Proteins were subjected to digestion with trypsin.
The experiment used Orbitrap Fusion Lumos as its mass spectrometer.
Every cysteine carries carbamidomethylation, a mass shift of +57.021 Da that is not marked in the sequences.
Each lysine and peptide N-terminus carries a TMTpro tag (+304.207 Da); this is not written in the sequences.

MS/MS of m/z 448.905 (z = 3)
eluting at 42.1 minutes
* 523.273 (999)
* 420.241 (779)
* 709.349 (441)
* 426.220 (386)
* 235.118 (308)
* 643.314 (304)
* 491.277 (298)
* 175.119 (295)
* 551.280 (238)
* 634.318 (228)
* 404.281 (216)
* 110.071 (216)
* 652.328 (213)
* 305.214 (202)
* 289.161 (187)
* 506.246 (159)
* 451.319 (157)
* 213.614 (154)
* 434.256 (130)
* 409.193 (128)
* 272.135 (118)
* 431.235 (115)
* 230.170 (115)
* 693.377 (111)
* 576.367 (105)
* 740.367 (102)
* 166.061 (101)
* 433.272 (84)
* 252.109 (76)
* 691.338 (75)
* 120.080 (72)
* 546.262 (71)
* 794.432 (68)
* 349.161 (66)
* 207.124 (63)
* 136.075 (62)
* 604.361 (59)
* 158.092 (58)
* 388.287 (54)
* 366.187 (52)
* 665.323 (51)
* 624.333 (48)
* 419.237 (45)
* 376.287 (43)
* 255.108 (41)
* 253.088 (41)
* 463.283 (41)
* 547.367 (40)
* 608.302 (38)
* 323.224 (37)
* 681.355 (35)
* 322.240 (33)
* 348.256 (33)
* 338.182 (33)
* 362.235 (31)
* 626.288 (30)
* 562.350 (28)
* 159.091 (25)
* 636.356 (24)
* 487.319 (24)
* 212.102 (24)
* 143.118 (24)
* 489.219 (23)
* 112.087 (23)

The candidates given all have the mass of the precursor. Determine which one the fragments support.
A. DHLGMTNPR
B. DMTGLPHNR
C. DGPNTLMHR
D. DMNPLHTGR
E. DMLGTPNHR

B. For the b and y ions, the match counts are 2 for A, 12 for B, 2 for C, 5 for D and 9 for E.

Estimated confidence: very strong
Interpreted peaks: 110.071 is imm(H); 112.087 is imm(R-NH3); 158.092 is y1-NH3; 175.119 is y1; 207.124 is PH-CO internal; 213.614 is y3 2+; 235.118 is PH internal; 252.109 is HN internal; 272.135 is y2-NH3; 289.161 is y2; 305.214 is intact tag; 349.161 is PHN internal; 409.193 is y3-NH3; 420.241 is b1; 426.220 is y3; 506.246 is y4-NH3; 523.273 is y4; 551.280 is b2; 624.333 is a3; 634.318 is b3-H2O; 636.356 is y5; 652.328 is b3; 681.355 is a4; 691.338 is b4-H2O; 693.377 is y6; 709.349 is b4; 794.432 is y7